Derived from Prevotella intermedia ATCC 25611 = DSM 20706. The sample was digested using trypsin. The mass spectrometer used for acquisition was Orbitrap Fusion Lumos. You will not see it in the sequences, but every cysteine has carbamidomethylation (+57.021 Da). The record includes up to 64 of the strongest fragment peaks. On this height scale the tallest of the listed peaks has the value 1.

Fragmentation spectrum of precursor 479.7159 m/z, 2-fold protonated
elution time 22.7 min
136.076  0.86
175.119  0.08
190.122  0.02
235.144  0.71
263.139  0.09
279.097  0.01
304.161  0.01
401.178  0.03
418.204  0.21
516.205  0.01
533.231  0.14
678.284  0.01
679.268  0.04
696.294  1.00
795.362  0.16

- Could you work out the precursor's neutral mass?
  957.417 Da = 2 × (m/z − 1.00728).

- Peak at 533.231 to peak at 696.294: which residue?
  The difference is 163.063, which corresponds to tyrosine (Y), residue mass 163.063.

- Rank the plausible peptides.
  YVYDNER
Probability: 0.99

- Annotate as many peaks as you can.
  y5+: 696.294
Imm-Y: 136.076
a2+: 235.144
y3+: 418.204
y6+: 795.362
y4+: 533.231
b2+: 263.139
y1+: 175.119
y5-NH3+: 679.268
y3-NH3+: 401.178
y4-NH3+: 516.205
y2+: 304.161
internal YD: 279.097
y5-H2O+: 678.284

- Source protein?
  M3 family peptidase (D2S45_04730, A0A424Z924), residues 151 to 157; number of other genes with the same peptide: 12.

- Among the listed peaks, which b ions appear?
  b2.